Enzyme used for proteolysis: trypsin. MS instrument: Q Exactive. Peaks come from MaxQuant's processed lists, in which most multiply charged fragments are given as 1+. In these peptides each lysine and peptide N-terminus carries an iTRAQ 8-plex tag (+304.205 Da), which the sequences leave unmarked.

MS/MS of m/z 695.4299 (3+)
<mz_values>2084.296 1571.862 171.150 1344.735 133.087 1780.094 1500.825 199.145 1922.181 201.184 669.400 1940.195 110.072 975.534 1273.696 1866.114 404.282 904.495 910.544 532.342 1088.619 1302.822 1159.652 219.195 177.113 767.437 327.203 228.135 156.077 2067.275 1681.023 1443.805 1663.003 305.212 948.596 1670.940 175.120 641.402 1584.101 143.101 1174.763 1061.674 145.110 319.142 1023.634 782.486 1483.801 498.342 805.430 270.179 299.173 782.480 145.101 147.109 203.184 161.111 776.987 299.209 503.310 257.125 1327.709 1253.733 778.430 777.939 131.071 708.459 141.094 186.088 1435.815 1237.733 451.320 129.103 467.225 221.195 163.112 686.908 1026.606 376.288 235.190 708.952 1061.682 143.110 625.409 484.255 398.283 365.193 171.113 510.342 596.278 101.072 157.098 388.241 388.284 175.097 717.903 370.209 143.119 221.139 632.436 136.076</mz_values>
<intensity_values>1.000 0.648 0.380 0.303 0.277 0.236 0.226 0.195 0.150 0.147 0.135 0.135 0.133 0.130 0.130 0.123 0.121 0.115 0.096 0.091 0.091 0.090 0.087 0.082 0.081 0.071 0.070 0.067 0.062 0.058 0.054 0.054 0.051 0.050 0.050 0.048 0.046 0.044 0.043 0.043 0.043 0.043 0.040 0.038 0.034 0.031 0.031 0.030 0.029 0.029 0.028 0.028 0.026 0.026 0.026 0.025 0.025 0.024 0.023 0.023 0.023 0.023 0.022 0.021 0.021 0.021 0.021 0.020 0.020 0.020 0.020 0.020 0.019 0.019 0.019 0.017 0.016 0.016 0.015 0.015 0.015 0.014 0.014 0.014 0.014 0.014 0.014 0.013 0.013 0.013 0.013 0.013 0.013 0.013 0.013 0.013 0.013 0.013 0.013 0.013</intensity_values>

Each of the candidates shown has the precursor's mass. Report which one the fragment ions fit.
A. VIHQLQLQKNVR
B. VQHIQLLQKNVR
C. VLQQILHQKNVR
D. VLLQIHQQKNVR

The answer is VQHIQLLQKNVR, option B. The b and y ions that match come to 8 for A, 14 for B, 4 for C and 4 for D.

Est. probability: 99%
Annotated peaks: 2084.296 [prec], 669.400 [b3], 110.072 [H immonium], 404.282 [b1], 910.544 [b5], 532.342 [b2], 1302.822 [y8], 1681.023 [y11], 305.212 [tag ion], 948.596 [y5], 175.120 [y1], 641.402 [a3], 1174.763 [y7], 1061.674 [y6], 1023.634 [b6], 782.480 [b4], 776.987 [y10²⁺], 503.310 [b6-H2O²⁺], 708.459 [y9²⁺], 376.288 [a1], 101.072 [Q immonium]